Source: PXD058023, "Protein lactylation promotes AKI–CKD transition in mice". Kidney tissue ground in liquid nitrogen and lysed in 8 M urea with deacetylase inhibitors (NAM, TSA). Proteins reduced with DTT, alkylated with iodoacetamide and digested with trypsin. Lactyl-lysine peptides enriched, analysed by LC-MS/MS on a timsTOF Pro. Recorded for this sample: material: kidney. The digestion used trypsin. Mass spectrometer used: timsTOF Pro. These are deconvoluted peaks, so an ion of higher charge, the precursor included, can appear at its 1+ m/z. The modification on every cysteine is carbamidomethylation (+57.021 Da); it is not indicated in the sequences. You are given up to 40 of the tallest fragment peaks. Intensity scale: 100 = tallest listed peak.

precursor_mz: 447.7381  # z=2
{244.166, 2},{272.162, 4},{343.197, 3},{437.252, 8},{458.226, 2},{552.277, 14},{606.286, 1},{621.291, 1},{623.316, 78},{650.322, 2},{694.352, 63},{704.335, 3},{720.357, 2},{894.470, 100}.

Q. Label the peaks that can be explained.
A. [(437.252, "y3"), (552.277, "y4"), (623.316, "y5"), (694.352, "y6"), (272.162, "b2"), (343.197, "b3"), (458.226, "b4"), (621.291, "b5"), (720.357, "b6"), (606.286, "y5-NH3"), (244.166, "a2"), (894.470, "p")]

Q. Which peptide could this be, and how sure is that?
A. K(+72.02)AADYVR (90%)

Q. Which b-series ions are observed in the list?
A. b2, b3, b4, b5 and b6.

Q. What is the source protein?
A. Mitochondrial pyruvate carrier 1 (Mpc1, P63030), residues 8 to 14.

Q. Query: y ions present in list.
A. y3, y4, y5 and y6.